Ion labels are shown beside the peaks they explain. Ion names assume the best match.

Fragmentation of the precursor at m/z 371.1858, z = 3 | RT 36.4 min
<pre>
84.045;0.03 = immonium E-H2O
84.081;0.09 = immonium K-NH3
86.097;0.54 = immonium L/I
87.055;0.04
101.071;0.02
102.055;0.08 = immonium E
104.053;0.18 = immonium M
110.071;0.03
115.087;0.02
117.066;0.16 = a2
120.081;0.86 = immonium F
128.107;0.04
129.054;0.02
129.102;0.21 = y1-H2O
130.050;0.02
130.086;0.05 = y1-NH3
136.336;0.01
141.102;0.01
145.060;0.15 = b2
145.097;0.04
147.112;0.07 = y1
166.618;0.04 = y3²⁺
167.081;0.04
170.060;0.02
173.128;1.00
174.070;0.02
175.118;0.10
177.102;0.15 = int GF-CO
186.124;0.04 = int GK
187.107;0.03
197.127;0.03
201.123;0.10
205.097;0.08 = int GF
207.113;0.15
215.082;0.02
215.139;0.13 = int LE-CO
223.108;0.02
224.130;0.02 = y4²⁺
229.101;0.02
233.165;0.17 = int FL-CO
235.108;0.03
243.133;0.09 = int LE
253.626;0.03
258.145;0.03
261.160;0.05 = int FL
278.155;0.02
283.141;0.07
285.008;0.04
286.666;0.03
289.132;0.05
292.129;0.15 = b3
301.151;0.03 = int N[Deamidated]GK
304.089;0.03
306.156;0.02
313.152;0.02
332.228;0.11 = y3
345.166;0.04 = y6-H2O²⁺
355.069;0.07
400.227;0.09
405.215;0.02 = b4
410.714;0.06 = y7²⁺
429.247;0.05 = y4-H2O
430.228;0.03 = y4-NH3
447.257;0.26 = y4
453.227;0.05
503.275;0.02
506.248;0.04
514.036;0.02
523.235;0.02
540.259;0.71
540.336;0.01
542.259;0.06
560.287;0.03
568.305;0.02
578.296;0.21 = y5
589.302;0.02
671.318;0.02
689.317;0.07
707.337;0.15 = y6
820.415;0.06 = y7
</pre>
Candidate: SGFLEMN[Deamidated]GKK, probability 99%
Modifications: deamidation on N7; Formula: C48H78N12O16S; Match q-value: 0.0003; Observed mass: 1110.536 Da; Order not shown by the fragments: S1-G2, G8-K9

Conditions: organism=Maribacter sp. MAR_2009_72. Proteins were cut into peptides with trypsin. Instrument: Q Exactive HF (fragmentation by HCD).